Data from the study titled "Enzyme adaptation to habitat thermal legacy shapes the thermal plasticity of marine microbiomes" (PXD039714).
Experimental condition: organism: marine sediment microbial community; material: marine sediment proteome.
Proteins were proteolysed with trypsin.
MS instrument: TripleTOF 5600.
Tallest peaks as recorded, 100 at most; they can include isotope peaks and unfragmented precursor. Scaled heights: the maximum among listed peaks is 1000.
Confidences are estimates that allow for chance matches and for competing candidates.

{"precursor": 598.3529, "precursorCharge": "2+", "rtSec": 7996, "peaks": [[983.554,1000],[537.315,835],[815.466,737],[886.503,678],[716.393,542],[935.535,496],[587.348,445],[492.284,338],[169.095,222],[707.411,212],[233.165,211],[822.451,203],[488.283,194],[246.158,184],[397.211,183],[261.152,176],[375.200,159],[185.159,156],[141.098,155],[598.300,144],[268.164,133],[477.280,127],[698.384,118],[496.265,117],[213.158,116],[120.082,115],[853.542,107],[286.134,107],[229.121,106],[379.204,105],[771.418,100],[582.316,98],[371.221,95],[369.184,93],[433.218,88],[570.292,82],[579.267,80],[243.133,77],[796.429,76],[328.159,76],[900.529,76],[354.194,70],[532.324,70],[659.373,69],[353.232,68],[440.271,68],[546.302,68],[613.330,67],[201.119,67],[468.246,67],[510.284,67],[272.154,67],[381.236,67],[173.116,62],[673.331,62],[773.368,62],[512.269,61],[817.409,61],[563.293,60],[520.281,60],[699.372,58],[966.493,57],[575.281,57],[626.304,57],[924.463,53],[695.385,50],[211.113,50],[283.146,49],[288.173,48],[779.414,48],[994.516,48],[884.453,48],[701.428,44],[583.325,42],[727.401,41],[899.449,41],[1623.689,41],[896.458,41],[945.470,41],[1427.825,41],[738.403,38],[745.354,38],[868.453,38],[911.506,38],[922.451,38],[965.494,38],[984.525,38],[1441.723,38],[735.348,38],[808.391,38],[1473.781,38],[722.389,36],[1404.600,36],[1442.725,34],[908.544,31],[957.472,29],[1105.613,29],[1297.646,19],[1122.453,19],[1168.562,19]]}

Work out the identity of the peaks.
{"246.158": "y2 +AR", "375.200": "y3 +E", "488.283": "y4 +L", "587.348": "y5 +V", "716.393": "y6 +E", "815.466": "y7 +V", "886.503": "y8 +A", "983.554": "y9 +P", "492.284": "y9^2+", "213.158": "b2 +VL", "698.384": "y6-H2O", "699.372": "y6-NH3", "268.164": "int. PAV", "397.211": "int. PAVE"}

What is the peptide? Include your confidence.
VLPAVEVLEAR [0.99]

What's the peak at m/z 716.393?
That's y6 at m/z 716.393, in other words the last 6 residues (EVLEAR), charge 1+.